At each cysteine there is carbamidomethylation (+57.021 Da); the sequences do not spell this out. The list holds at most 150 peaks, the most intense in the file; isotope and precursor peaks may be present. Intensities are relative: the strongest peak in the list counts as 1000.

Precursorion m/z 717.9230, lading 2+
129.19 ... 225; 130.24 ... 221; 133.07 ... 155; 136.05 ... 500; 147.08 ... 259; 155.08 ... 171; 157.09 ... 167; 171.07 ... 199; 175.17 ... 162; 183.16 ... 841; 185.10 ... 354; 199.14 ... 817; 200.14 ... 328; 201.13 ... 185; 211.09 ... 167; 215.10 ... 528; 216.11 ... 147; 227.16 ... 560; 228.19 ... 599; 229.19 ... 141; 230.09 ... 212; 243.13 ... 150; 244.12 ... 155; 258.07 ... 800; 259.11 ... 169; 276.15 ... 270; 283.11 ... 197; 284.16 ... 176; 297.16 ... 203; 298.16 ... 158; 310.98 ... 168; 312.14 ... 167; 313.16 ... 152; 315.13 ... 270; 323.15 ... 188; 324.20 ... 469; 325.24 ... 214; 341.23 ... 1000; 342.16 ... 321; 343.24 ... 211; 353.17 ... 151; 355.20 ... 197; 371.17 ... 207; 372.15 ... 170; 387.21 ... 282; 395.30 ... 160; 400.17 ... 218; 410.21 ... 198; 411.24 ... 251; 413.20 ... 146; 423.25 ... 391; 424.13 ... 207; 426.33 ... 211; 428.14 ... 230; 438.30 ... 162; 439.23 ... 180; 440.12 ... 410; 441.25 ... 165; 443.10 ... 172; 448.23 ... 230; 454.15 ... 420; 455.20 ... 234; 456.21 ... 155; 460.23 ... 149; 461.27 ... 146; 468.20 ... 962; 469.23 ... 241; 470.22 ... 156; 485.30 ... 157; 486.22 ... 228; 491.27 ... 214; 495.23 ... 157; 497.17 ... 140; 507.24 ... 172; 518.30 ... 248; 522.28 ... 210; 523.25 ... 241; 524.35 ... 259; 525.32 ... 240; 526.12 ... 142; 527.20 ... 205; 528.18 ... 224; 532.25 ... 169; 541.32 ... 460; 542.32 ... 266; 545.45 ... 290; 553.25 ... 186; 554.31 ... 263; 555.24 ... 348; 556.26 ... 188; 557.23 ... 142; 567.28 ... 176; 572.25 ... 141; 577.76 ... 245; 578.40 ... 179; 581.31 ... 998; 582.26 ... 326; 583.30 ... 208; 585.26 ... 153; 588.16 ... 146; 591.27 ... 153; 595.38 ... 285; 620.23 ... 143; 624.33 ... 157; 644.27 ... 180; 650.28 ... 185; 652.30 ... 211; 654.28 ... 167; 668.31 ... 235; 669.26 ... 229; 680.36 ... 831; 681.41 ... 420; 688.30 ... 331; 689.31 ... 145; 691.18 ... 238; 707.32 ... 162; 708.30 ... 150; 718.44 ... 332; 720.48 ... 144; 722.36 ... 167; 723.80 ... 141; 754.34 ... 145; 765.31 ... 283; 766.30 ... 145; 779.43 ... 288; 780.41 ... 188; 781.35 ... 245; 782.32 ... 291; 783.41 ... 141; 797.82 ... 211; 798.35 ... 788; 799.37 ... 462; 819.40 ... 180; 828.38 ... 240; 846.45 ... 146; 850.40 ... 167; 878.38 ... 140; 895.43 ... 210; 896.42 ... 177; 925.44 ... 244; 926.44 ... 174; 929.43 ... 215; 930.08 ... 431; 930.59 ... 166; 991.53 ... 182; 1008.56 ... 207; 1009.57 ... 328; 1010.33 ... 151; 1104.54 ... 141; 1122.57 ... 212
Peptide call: IINLSPCPILVVP (prob. 99%)
Mods: only the fixed ones
Molecular formula: C67H115N15O17S
Error: -0.1 ppm
Bonds covered: 8 of 12
Protein match: UspA (Tery_3375, Q10Z47)
Protein's organism: Trichodesmium erythraeum
Precursor neutral mass: 1433.831 Da
Assigned peaks: a2 199.14 | y2 215.10 | b2 227.16 | b3-18 323.15 | b3-17 324.20 | b3 341.23 | a4 426.33 | b4 454.15 | b5-18 523.25 | b5-17 524.35 | b5 541.32 | b7-17 781.35 | b7 798.35 | b7 isotope 799.37 | b8-17 878.38 | b8 895.43 | b9-17 991.53 | b9 1008.56 | b10-17 1104.54

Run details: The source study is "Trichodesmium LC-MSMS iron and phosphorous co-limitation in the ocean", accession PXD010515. The sample derives from Trichodesmium erythraeum IMS101. Experimental condition: strain: IMS101. The proteins were cleaved with trypsin. Spectra from Orbitrap Fusion. Fragment masses are of low resolution, good to about 0.5 m/z.